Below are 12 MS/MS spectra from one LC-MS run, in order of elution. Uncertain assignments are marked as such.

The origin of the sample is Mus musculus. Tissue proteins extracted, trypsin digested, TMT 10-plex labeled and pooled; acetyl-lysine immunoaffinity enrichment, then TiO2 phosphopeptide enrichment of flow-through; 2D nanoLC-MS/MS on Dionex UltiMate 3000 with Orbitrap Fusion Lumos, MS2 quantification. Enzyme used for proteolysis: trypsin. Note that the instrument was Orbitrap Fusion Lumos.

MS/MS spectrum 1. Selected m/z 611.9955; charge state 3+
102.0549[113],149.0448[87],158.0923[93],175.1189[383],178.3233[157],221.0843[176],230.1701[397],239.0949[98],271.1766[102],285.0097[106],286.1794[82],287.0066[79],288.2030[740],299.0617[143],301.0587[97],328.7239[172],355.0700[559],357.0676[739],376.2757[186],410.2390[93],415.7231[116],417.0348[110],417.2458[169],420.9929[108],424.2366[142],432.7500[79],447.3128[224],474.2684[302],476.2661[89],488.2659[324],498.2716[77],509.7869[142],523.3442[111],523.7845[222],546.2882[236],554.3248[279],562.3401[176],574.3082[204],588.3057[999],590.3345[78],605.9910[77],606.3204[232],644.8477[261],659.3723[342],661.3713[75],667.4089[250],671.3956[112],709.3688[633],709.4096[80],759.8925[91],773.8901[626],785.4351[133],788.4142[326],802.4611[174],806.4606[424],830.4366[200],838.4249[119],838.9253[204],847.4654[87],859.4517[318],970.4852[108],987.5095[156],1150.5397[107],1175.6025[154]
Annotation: 175.1189 is y1; 288.2030 is y2; 417.2458 is y3; 546.2882 is y4; 659.3723 is y5; 788.4142 is y6; 859.4517 is y7; 987.5095 is y8; 1150.5397 is y9; 286.1794 is b3^2; 847.4654 is b5; 424.2366 is b5^2; 488.2659 is b6^2; 523.7845 is b7^2; 1175.6025 is b8; 588.3057 is b8^2; 644.8477 is b9^2; 709.3688 is b10^2; 773.8901 is b11^2; 830.4366 is b12^2; 158.0923 is y1-17; 271.1766 is y2-17; 970.4852 is y8-17; 554.3248 is b3-17; 667.4089 is b4-17; 415.7231 is b5-17^2; 605.9910 is parent-18^3; 606.3204 is parent-17^3; 102.0549 is imm. E; 230.1701 is cleaved tag
Possible sequences:
1. (tmt)-RANLM(diox)QAEIEELR: 90%
Explained intensity: 59%
Protein match: Myosin-4 (Myh4, Q5SX39)

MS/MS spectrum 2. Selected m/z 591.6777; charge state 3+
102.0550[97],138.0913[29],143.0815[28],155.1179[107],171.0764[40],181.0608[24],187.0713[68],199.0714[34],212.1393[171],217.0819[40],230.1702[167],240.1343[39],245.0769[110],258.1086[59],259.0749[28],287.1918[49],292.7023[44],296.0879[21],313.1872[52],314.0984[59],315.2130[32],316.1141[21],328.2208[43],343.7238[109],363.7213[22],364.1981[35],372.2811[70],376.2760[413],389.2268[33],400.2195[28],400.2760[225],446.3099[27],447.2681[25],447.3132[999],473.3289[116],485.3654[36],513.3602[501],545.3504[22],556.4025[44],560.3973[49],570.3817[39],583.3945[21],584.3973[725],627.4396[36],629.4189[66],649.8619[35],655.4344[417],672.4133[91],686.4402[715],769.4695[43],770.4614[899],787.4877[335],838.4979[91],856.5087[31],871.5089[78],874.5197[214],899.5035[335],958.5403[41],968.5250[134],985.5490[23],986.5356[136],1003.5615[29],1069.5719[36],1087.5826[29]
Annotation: 376.2760 is y1; 447.3132 is y2; 560.3973 is y3; 629.4189 is y4; 315.2130 is y4^2; 686.4402 is y5; 343.7238 is y5^2; 787.4877 is y6; 874.5197 is y7; 1003.5615 is y8; 287.1918 is b1; 400.2760 is b2; 513.3602 is b3; 584.3973 is b4; 655.4344 is b5; 770.4614 is b6; 899.5035 is b7; 986.5356 is b8; 1087.5826 is b9; 856.5087 is y7-18; 985.5490 is y8-18; 968.5250 is b8-18; 1069.5719 is b9-18; 372.2811 is a2; 485.3654 is a3; 556.4025 is a4; 627.4396 is a5; 871.5089 is a7; 958.5403 is a8; 143.0815 is int AA; 187.0713 is int AD; 199.0714 is int ES-18; 217.0819 is int ES; 240.1343 is int GS(-h2o)I; 245.0769 is int DE; 258.1086 is int AAD; 316.1141 is int ADE; 102.0550 is imm. E; 230.1702 is cleaved tag
Possible sequences:
1. (tmt)-GILAADESTGS(-h2o)IAK(tmt): 90%
Explained intensity: 86%

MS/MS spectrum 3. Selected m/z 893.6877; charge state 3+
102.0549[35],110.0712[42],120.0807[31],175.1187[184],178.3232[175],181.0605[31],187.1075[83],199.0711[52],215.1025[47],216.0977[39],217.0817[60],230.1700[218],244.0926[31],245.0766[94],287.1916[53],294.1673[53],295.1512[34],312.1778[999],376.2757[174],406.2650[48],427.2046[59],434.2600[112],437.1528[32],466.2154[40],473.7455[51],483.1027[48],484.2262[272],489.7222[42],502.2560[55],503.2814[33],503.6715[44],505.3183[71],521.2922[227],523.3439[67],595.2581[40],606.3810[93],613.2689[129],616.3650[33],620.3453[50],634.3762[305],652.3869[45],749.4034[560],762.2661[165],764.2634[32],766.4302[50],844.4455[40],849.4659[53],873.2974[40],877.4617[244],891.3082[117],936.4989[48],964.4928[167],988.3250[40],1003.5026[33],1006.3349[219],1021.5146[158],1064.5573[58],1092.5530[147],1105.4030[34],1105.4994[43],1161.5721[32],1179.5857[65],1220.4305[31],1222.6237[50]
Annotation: 175.1187 is y1; 312.1778 is y2; 427.2046 is y3; 484.2262 is y4; 613.2689 is y5; 762.2661 is y6; 891.3082 is y7; 1006.3349 is y8; 503.6715 is y8^2; 1105.4030 is y9; 1220.4305 is y10; 287.1916 is b1; 434.2600 is b2; 521.2922 is b3; 634.3762 is b4; 749.4034 is b5; 877.4617 is b6; 964.4928 is b7; 1021.5146 is b8; 1092.5530 is b9; 1179.5857 is b10; 294.1673 is y2-18; 295.1512 is y2-17; 466.2154 is y4-18; 595.2581 is y5-18; 873.2974 is y7-18; 437.1528 is y7-18^2; 988.3250 is y8-18; 503.2814 is b3-18; 616.3650 is b4-18; 1003.5026 is b8-18; 1161.5721 is b10-18; 406.2650 is a2; 606.3810 is a4; 849.4659 is a6; 936.4989 is a7; 1064.5573 is a9; 187.1075 is int DV-28; 215.1025 is int DV; 216.0977 is int QS; 217.0817 is int ED-28; 244.0926 is int DQ; 245.0766 is int ED; 102.0549 is imm. E; 110.0712 is imm. H; 120.0807 is imm. F; 230.1700 is cleaved tag
Possible sequences:
1. (tmt)-GFSLDQSGASC(mmts)EDVDEC(mmts)EGN(deam)HR with an M+2 precursor: 90%
Explained intensity: 84%
Protein match: Fibrillin-1 (Fbn1, Q61554)

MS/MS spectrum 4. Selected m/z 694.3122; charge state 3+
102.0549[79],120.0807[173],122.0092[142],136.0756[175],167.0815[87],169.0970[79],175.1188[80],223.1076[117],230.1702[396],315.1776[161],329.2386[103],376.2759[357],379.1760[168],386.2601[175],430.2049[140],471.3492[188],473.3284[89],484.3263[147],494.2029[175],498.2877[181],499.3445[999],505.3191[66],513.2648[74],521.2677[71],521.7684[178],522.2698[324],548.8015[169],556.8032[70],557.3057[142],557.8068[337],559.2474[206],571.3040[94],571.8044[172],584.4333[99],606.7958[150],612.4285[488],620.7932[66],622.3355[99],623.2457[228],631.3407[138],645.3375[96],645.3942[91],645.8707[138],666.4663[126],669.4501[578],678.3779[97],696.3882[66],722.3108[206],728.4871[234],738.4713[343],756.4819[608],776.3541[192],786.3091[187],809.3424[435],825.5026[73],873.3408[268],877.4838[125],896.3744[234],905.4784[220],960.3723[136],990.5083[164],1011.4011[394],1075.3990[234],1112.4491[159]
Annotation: 175.1188 is y1; 379.1760 is y3; 494.2029 is y4; 623.2457 is y5; 786.3091 is y6; 873.3408 is y7; 960.3723 is y8; 1075.3990 is y9; 329.2386 is b1; 386.2601 is b2; 499.3445 is b3; 612.4285 is b4; 669.4501 is b5; 756.4819 is b6; 905.4784 is b7; 315.1776 is y3-64; 430.2049 is y4-64; 559.2474 is y5-64; 722.3108 is y6-64; 809.3424 is y7-64; 896.3744 is y8-64; 1011.4011 is y9-64; 1112.4491 is y10-64; 738.4713 is b6-18; 471.3492 is a3; 584.4333 is a4; 728.4871 is a6; 877.4838 is a7; 102.0549 is imm. E; 136.0756 is imm. Y; 230.1702 is cleaved tag
Possible sequences:
1. (tmt)-VGLIGSC(mmts)TN(deam)SSYEDM(ox)GR: 95%
Explained intensity: 64%
Protein match: Aconitate hydratase, mitochondrial (Aco2, Q99KI0)

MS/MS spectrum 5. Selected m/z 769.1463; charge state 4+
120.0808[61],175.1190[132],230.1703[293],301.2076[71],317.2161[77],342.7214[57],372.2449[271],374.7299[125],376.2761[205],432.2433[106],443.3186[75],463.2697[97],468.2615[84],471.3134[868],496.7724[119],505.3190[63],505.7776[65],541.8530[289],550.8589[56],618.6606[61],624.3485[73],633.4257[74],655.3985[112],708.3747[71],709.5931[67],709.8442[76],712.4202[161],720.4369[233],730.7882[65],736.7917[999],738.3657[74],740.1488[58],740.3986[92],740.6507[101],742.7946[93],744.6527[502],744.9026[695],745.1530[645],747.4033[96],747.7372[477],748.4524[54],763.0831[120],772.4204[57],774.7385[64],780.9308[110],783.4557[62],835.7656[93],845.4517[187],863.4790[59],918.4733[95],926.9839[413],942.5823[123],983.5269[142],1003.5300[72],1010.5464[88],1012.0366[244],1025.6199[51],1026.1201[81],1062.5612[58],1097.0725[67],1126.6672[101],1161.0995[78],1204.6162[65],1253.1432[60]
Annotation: 175.1190 is y1; 633.4257 is y3; 317.2161 is y3^2; 748.4524 is y4; 374.7299 is y4^2; 863.4790 is y5; 432.2433 is y5^2; 624.3485 is y8^2; 780.9308 is y11^2; 845.4517 is y12^2; 926.9839 is y13^2; 983.5269 is y14^2; 1012.0366 is y15^2; 1062.5612 is y16^2; 301.2076 is b1; 372.2449 is b2; 471.3134 is b3; 655.3985 is b5; 712.4202 is b6; 783.4557 is b7; 772.4204 is y11-17^2; 918.4733 is y13-17^2; 1003.5300 is y15-17^2; 1097.0725 is y17-98^2; 1161.0995 is y19-98^2; 1204.6162 is y20-98^2; 1253.1432 is y21-98^2; 1010.5464 is b10-98; 443.3186 is a3; 744.6527 is parent-98^4; 230.1703 is cleaved tag; 744.9026 is parent-98^4 13C; 745.1530 is parent-98^4 13C2
Possible sequences:
1. (tmt)-AAVPSGAS(ph)TGIYEALELRDN(deam)DK(tmt)TR: 90%
Explained intensity: 59%

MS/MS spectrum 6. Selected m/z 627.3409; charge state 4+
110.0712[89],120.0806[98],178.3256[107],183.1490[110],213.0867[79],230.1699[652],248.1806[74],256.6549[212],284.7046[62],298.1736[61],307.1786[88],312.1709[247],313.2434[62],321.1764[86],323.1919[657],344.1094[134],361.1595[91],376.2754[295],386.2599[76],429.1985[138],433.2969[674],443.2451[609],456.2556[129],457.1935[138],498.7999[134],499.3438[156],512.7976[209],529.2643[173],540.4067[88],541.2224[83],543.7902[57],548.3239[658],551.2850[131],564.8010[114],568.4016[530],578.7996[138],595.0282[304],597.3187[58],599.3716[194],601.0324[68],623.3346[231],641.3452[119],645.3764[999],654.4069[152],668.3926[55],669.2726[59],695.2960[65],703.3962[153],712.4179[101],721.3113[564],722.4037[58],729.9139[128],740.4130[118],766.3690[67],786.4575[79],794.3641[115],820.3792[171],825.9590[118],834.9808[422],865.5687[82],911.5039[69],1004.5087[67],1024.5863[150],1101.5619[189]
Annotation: 376.2754 is y1; 433.2969 is y2; 548.3239 is y3; 645.3764 is y4; 323.1919 is y4^2; 1004.5087 is y7; 1101.5619 is y8; 551.2850 is y8^2; 729.9139 is y9^2; 786.4575 is y10^2; 834.9808 is y11^2; 703.3962 is b9^2; 443.2451 is b3-18; 641.3452 is b5-98; 721.3113 is b5-18; 740.4130 is b6-98; 820.3792 is b6-18; 654.4069 is b9-98^2; 825.9590 is b12-98^2; 213.0867 is int PN(deam); 344.1094 is int PPC(mmts); 457.1935 is int PPC(mmts)I; 568.4016 is int PIK(tmt); 669.2726 is int PPC(mmts)IPN(deam); 911.5039 is int PIK(tmt)PPC(mmts); 230.1699 is cleaved tag
Possible sequences:
1. (tmt)-SGSPT(ph)VPIK(tmt)PPC(mmts)IPN(deam)GK(tmt): 90%
Explained intensity: 64%
Protein match: Calcium/calmodulin-dependent protein kinase type II subunit delta (Camk2d, Q6PHZ2)

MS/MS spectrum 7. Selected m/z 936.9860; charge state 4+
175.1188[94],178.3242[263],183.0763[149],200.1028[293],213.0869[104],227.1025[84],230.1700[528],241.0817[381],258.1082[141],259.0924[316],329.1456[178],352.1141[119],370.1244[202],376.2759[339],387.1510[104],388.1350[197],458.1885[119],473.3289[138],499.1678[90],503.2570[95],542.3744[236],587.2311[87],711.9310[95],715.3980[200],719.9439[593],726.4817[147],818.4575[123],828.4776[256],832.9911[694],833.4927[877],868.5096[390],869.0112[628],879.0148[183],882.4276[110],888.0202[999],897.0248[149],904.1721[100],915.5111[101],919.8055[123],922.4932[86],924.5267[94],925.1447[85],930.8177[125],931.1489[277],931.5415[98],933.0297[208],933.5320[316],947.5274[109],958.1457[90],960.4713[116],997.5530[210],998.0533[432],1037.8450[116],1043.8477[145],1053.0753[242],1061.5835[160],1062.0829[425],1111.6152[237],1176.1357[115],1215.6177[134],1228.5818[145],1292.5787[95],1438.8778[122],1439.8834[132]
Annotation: 376.2759 is y1; 818.4575 is y5; 931.5415 is y6; 882.4276 is y13^2; 960.4713 is y15^2; 715.3980 is b5; 828.4776 is b6; 915.5111 is b7; 1215.6177 is b10; 230.1700 is cleaved tag
Possible sequences:
1. (tmt)-AAQSQLSQGDLVVAIDGVNTDTM(diox)THLEAQNK(tmt): 35%
2. something else: 65%

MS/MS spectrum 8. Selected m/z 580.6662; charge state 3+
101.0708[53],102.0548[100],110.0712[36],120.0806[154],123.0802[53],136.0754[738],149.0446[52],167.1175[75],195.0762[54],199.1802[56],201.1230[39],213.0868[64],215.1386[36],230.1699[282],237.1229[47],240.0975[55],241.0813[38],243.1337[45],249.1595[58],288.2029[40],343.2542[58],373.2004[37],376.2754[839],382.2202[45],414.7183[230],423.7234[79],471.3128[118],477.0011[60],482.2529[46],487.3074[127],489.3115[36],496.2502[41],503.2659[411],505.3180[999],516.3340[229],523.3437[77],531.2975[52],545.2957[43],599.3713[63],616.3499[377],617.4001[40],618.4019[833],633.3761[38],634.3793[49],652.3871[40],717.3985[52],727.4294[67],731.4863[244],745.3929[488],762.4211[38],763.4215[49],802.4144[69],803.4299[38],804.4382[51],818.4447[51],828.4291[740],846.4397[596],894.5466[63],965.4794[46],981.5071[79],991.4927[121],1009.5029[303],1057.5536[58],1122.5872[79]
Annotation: 376.2754 is y1; 505.3180 is y2; 618.4019 is y3; 731.4863 is y4; 894.5466 is y5; 503.2659 is b3; 616.3499 is b4; 745.3929 is b5; 846.4397 is b6; 1009.5029 is b7; 1122.5872 is b8; 487.3074 is y2-18; 828.4291 is b6-18; 991.4927 is b7-18; 717.3985 is a5; 818.4447 is a6; 981.5071 is a7; 215.1386 is int IE-28; 243.1337 is int IE; 102.0548 is imm. E; 136.0754 is imm. Y; 230.1699 is cleaved tag
Possible sequences:
1. (tmt)-SADIETYLLEK(tmt): 99%
Explained intensity: 74%
Specificity: one end was not made by the enzyme

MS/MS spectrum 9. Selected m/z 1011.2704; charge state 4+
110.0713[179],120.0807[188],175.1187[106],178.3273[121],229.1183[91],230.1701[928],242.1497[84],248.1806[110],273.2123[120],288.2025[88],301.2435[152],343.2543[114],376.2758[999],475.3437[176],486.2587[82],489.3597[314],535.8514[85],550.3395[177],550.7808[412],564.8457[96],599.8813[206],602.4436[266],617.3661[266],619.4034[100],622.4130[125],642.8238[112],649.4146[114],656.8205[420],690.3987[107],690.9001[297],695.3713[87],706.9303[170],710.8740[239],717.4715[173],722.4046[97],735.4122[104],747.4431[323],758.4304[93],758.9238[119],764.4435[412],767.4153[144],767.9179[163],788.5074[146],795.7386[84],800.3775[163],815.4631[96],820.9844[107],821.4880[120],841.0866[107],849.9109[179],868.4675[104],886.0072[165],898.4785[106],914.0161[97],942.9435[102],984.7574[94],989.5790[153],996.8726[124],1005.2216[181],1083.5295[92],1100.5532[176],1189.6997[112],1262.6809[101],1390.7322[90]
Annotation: 376.2758 is y1; 489.3597 is y2; 602.4436 is y3; 717.4715 is y4; 788.5074 is y5; 989.5790 is y7; 486.2587 is b6^2; 1100.5532 is b7; 550.7808 is b7^2; 656.8205 is b9^2; 800.3775 is b12^2; 849.9109 is b13^2; 942.9435 is b15^2; 1083.5295 is b7-17; 230.1701 is cleaved tag
Possible sequences:
1. (tmt)-QREEQAEPDGTEVADK(tmt)AAYLQC(mmts)LNSADLLK(tmt) with an M+3 precursor: 65%
2. (tmt)-QREEQAEPDGTEVADK(tmt)AAYLQ(deam)C(mmts)LNSADLLK(tmt) with an M+2 precursor: 20%
3. something else: 15%
Protein match: Myosin-8 (Myh8, P13542)

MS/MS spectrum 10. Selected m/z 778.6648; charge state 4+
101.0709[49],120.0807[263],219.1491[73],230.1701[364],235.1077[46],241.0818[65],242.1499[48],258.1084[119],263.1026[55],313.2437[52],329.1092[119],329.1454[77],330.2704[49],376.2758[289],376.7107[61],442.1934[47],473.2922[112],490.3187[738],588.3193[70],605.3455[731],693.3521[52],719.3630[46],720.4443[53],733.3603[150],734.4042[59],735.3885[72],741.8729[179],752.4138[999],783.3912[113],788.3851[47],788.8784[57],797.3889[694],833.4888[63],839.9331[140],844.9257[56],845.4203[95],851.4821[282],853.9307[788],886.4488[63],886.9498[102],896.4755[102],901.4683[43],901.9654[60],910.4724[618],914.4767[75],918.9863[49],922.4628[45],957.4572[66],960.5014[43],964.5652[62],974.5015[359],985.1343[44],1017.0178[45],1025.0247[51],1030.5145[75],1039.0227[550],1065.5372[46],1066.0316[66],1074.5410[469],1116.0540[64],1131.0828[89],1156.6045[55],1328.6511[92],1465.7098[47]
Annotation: 376.2758 is y1; 490.3187 is y2; 605.3455 is y3; 752.4138 is y4; 376.7107 is y4^2; 851.4821 is y5; 964.5652 is y6; 914.4767 is b5; 1156.6045 is b7; 1328.6511 is b9; 1465.7098 is b10; 733.3603 is b10^2; 797.3889 is b11^2; 853.9307 is b12^2; 910.4724 is b13^2; 974.5015 is b14^2; 1039.0227 is b15^2; 1074.5410 is b16^2; 1131.0828 is b17^2; 473.2922 is y2-17; 588.3193 is y3-17; 734.4042 is y4-18; 735.3885 is y4-17; 896.4755 is b5-18; 788.3851 is b11-18^2; 788.8784 is b11-17^2; 844.9257 is b12-18^2; 845.4203 is b12-17^2; 901.4683 is b13-18^2; 901.9654 is b13-17^2; 1030.5145 is b15-17^2; 1065.5372 is b16-18^2; 1066.0316 is b16-17^2; 235.1077 is int FD-28; 242.1499 is int QL; 258.1084 is int QE; 263.1026 is int FD; 329.1454 is int QEA; 101.0709 is imm. Q; 120.0807 is imm. F; 230.1701 is cleaved tag
Possible sequences:
1. (tmt)-NNIDK(succ)LEGDHQLIQEALVFDNK(tmt): 70%
2. something else: 30%

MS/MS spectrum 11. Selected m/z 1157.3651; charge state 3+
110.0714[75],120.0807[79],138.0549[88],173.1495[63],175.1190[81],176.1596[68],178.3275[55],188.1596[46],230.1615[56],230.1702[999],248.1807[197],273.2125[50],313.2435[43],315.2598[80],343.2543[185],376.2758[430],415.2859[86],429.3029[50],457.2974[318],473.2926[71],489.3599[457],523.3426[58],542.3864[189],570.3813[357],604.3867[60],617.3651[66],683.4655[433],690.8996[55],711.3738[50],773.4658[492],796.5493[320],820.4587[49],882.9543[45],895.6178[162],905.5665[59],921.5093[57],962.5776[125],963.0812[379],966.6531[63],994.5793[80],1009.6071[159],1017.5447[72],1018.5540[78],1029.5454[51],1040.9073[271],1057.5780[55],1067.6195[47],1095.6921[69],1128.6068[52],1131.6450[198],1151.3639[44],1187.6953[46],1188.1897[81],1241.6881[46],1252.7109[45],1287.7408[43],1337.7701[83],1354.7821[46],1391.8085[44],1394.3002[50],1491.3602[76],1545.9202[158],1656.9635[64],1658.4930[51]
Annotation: 376.2758 is y1; 489.3599 is y2; 604.3867 is y3; 820.4587 is y5; 921.5093 is y6; 1131.6450 is y8; 1545.9202 is y10; 773.4658 is y10^2; 1009.6071 is y12^2; 1187.6953 is y16^2; 1287.7408 is y18^2; 343.2543 is b1; 457.2974 is b2; 570.3813 is b3; 683.4655 is b4; 796.5493 is b5; 895.6178 is b6; 966.6531 is b7; 1095.6921 is b8; 962.5776 is b14^2; 315.2598 is a1; 429.3029 is a2; 542.3864 is a3; 415.2859 is int GK(tmt); 473.2926 is int DK(tmt); 230.1702 is cleaved tag; 963.0812 is b14^2 13C; 1188.1897 is y16^2 13C
Possible sequences:
1. (tmt)-LNIIIVAEGAIDK(tmt)N(deam)GK(tmt)PITSEDIK(tmt) with an M+1 precursor: 90%
Explained intensity: 71%
Protein match: ATP-dependent 6-phosphofructokinase, muscle type (Pfkm, P47857)

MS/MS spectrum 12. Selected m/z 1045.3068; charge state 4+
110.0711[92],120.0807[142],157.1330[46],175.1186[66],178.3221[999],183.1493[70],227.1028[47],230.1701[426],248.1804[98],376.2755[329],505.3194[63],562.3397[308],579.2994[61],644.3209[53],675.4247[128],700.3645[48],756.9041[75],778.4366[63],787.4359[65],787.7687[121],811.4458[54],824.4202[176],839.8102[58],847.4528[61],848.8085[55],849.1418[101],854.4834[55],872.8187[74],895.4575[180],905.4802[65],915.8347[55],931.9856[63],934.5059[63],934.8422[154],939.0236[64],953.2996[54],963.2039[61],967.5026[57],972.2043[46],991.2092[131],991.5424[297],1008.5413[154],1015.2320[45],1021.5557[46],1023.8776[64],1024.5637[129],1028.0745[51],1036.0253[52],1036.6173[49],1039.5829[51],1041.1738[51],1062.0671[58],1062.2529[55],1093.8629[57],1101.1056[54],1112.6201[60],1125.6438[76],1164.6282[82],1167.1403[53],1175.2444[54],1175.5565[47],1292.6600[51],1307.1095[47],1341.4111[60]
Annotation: 376.2755 is y1; 505.3194 is y2; 562.3397 is y3; 675.4247 is y4; 824.4202 is y5; 895.4575 is y6; 1008.5413 is y7; 1164.6282 is y9; 579.2994 is b8^2; 700.3645 is b10^2; 756.9041 is b11^2; 1028.0745 is b14^2; 1023.8776 is b24^3; 110.0711 is imm. H; 120.0807 is imm. F; 230.1701 is cleaved tag
Possible sequences:
1. (tmt)-RHVFGESDELIGQK(tmt)VS(ph)HALAEGLGVIAC(mmts)IGEK(tmt) with an M+2 precursor: 90%
Explained intensity: 36%
Protein match: Triosephosphate isomerase (Tpi1, P17751)